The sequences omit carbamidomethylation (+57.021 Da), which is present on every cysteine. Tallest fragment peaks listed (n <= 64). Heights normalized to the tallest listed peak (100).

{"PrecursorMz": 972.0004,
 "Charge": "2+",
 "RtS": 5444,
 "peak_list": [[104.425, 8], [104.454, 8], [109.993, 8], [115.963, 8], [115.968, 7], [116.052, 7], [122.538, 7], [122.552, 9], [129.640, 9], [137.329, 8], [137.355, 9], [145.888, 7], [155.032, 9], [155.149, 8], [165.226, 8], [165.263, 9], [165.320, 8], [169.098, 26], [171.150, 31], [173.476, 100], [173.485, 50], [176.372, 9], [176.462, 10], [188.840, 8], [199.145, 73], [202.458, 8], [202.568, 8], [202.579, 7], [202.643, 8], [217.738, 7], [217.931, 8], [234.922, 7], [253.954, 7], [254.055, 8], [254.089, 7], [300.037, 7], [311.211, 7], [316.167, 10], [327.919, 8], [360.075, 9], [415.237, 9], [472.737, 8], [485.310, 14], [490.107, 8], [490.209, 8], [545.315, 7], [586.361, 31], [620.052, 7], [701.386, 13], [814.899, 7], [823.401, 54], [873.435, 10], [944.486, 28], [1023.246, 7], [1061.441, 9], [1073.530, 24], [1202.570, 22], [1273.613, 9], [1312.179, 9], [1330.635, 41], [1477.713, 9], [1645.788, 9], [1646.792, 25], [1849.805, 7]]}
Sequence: VVVPAFGAEEGWDTPAGLK (prob. 99%)
Mods: none; Intensity explained: 40%; Bonds covered: 11 of 18; Protein match: Nickel transport complex, NikM subunit, transmembrane (DVU_2769, Q727T5); Protein positions: 129-147; Organism: Nitratidesulfovibrio vulgaris; Neutral mass: 1941.986 Da; Order not fixed by the main ion series: P4-A5, G11-W12, P15-K19
Labelled peaks: 199.145: b2+ | 823.401: y16++ | 1330.635: y13+ | 171.150: a2+ | 586.361: y6+ | 944.486: y9+ | 1073.530: y10+ | 1202.570: y11+ | 485.310: y5+ | 701.386: y7+ | 316.167: int(PAF) | 415.237: int(VPAF) | 1645.788: y16+ | 1273.613: y12+ | 1477.713: y14+

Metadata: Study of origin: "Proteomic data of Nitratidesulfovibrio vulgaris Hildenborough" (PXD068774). The sample under study is from Nitratidesulfovibrio vulgaris str. Hildenborough. Recorded for this sample: strain: Hildenborough DSM 644; material: whole cell pellet; treatment: no sulfamethoxazole; dose: 0 µM; medium: hydrogen, acetate, sulfate; time: day 31, late stationary phase; extract: tryptic digest of crude extract. Protease for the digest: trypsin. The instrument was Orbitrap Fusion, and the fragmentation method was HCD.